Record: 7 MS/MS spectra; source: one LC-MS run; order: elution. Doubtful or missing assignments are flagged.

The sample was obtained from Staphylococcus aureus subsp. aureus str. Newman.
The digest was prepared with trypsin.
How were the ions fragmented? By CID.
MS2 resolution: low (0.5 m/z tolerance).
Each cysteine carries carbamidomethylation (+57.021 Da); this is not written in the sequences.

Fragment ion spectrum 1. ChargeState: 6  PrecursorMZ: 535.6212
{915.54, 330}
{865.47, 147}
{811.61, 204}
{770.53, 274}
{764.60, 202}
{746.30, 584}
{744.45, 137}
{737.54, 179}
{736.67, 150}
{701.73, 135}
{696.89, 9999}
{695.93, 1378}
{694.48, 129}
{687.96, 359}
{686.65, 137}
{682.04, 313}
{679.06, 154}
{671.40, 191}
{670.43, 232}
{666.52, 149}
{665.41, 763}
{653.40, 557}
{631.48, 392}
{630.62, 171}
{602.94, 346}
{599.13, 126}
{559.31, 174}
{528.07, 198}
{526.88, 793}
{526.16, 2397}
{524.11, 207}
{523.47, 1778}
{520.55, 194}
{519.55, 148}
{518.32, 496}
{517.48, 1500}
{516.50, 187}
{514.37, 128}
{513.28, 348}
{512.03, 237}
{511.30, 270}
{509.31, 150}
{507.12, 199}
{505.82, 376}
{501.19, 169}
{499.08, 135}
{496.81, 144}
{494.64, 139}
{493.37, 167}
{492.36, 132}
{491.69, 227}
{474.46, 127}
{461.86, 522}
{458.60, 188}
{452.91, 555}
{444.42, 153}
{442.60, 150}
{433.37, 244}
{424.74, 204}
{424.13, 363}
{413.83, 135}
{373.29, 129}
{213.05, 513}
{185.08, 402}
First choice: unknown

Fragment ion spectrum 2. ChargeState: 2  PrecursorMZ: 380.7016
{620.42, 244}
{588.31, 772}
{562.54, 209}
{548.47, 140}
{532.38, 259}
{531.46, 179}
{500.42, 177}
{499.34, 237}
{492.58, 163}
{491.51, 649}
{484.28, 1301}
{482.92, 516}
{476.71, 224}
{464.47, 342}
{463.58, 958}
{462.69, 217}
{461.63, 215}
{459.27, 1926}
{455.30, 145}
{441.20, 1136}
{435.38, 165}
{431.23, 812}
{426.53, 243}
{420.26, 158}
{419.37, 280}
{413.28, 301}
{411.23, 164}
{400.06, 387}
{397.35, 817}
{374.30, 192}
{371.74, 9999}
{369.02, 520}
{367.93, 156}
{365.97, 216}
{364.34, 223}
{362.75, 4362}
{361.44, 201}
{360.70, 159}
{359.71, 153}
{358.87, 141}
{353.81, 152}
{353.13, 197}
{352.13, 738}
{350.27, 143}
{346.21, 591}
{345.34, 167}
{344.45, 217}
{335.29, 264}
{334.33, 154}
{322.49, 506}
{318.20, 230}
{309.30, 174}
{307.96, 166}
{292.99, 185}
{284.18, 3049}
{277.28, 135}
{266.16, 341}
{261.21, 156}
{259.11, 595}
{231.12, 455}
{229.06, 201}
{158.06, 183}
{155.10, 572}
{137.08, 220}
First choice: not identified

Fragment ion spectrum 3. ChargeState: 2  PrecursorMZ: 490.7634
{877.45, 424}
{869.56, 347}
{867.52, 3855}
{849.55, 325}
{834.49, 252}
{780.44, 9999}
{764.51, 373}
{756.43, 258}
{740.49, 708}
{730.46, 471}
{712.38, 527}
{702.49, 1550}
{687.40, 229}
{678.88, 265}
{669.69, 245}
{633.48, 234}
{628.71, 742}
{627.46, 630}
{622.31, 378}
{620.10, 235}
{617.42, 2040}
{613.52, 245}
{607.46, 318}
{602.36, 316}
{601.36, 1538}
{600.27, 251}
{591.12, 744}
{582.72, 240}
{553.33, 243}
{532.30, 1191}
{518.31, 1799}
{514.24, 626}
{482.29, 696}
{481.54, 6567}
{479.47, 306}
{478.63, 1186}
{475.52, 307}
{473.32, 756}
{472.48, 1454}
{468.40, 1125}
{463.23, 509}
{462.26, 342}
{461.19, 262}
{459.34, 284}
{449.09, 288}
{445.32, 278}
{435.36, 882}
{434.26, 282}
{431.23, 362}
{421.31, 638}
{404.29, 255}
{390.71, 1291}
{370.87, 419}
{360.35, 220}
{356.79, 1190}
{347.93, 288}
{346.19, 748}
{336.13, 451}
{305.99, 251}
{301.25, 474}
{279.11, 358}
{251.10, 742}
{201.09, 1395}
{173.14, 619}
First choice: ISYVNWAK (0.99)
Peak labels: y3 +WAK (404.29); y4 +N (518.31); y5 +V (617.42); y6 +Y (780.44); y6²⁺ (390.71); y7 +S (867.52); b2 +IS (201.09); b4 +YV (463.23); b7 +NWA (834.49); y7-H2O (849.55); b3-H2O (346.19); b4-H2O (445.32); a2 (173.14); a3 (336.13); a4 (435.36); precursor-H2O²⁺ (481.54)

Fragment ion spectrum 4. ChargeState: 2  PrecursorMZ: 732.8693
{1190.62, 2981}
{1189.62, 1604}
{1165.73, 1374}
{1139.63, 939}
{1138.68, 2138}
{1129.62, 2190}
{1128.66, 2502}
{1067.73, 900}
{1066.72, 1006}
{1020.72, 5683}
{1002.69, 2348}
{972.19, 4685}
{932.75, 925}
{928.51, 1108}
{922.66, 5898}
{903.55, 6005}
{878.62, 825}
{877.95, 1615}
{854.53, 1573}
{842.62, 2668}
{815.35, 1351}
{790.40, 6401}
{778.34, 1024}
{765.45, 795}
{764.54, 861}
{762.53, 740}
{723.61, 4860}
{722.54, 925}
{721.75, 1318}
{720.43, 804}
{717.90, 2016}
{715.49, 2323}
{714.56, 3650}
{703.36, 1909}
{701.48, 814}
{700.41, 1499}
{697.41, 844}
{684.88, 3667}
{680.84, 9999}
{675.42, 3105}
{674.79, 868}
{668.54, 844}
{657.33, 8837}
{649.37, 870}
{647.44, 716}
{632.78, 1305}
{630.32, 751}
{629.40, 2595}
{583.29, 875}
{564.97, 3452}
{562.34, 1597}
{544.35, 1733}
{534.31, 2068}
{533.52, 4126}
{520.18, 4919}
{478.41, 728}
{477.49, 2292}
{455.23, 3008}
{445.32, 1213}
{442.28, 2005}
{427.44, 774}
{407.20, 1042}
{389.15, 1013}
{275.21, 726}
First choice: unknown

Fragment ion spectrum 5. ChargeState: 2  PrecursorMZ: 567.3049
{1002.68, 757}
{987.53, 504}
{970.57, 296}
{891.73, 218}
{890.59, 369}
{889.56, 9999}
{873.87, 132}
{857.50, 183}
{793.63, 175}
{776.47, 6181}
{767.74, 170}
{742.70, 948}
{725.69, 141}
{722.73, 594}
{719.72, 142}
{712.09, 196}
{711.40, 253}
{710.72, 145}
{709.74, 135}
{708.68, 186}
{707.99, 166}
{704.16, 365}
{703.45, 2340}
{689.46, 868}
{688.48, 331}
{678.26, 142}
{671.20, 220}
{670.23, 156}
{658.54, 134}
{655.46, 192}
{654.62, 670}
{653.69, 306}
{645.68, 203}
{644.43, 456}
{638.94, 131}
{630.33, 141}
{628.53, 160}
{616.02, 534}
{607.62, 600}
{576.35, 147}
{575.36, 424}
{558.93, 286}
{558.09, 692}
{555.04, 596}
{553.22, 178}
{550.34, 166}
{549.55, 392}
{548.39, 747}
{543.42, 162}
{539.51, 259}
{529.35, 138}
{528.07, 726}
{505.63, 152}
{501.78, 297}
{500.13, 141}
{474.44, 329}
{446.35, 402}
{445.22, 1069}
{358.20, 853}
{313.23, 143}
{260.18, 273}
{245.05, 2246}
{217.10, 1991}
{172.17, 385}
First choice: MLISNEWLK (0.99)
Peak labels: y2 +LK (260.18); y3 +W (446.35); y4 +E (575.36); y5 +N (689.46); y6 +S (776.47); y7 +I (889.56); y8 +L (1002.68); y8²⁺ (501.78); b2 +ML (245.05); b3 +I (358.20); b4 +S (445.22); b6 +NE (688.48); b8 +WL (987.53); b8-NH3 (970.57); a2 (217.10); y4 isotope (576.35); y7 isotope (890.59)

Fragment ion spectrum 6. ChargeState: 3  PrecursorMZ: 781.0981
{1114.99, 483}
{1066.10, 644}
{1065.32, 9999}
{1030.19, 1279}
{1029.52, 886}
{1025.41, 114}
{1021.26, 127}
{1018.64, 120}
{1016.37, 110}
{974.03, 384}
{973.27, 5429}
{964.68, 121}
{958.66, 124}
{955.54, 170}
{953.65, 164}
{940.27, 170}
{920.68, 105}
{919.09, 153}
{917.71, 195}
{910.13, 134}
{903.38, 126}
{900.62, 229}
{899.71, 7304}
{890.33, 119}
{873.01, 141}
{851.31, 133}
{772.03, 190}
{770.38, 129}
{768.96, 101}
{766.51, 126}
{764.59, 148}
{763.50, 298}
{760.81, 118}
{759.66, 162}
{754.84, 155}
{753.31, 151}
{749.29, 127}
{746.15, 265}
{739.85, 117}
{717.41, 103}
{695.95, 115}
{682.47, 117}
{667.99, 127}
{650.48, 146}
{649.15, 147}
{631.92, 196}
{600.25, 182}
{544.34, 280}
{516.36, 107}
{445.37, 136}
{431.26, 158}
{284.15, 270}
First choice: IVALFPEAVEGQENQLLNTKK (0.90)
Peak labels: y16²⁺ (899.71); y17²⁺ +F (973.27); y18²⁺ +L (1029.52); y19²⁺ +A (1065.32); y20²⁺ +V (1114.99); b3 +IVA (284.15); b5 +LF (544.34)

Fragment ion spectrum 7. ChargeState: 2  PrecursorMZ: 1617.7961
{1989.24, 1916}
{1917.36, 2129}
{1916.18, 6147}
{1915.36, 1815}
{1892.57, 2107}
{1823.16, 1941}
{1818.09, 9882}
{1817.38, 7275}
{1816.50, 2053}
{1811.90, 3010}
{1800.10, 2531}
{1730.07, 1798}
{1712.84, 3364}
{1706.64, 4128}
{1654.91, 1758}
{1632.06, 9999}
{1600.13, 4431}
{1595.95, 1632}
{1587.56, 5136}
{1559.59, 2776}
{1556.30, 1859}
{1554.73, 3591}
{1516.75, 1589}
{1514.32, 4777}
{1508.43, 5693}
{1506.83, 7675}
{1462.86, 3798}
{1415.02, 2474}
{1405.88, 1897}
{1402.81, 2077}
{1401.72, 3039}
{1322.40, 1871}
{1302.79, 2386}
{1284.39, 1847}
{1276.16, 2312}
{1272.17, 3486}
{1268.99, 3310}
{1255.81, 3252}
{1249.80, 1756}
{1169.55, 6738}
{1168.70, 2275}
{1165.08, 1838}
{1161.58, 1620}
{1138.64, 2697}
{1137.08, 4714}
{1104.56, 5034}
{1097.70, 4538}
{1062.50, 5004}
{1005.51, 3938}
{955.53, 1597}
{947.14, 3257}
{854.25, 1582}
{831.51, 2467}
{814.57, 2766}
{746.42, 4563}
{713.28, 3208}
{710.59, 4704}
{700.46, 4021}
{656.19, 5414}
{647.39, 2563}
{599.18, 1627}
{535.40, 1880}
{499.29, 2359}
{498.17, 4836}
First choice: unassigned